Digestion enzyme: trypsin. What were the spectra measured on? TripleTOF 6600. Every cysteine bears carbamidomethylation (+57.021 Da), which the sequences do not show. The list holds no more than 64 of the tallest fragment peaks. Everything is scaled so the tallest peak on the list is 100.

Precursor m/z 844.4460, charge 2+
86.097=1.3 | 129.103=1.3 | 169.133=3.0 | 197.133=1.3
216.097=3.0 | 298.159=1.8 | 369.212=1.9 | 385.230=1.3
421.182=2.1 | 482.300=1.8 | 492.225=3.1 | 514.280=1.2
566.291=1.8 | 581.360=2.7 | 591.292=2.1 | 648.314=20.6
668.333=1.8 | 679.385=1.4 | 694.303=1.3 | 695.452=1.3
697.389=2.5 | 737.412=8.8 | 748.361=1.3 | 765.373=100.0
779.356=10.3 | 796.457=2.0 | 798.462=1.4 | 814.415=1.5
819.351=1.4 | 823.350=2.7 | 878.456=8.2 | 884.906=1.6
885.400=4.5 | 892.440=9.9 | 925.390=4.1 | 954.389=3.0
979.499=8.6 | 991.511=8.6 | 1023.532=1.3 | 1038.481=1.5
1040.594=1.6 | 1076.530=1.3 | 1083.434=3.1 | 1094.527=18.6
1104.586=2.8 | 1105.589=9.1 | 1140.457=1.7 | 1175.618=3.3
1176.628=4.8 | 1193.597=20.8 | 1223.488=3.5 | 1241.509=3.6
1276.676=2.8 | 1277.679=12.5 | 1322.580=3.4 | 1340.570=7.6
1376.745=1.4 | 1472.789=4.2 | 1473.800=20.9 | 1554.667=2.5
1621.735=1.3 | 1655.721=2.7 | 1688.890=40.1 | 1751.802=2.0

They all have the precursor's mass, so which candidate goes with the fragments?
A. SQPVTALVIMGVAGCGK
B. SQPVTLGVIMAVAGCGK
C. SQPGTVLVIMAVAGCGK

A.

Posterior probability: 99%
Matched peaks:
- imm(L/I), 86.097
- y1-H2O, 129.103
- b2, 216.097
- int(PVTA), 369.212
- y4, 421.182
- int(PVTAL), 482.300
- y5, 492.225
- b6-H2O, 566.291
- y6, 591.292
- y7, 648.314
- b7-H2O, 679.385
- b7, 697.389
- y8, 779.356
- b8, 796.457
- y9, 892.440
- y10, 991.511
- b10, 1040.594
- y11, 1104.586
- y12, 1175.618
- y13, 1276.676
- y15, 1472.789
Apparently also in the isolation window: SKEDSFEMEGTVVDTLPNTMFR, charge 3, m/z 845.06; its peaks: b6 694.303, y6 765.373, b7 823.350, y7 878.456, b8 954.389, y8 979.499, b9 1083.434, y9 1094.527, b10 1140.457, y10 1193.597, b12 1340.570, b14 1554.667, b15 1655.721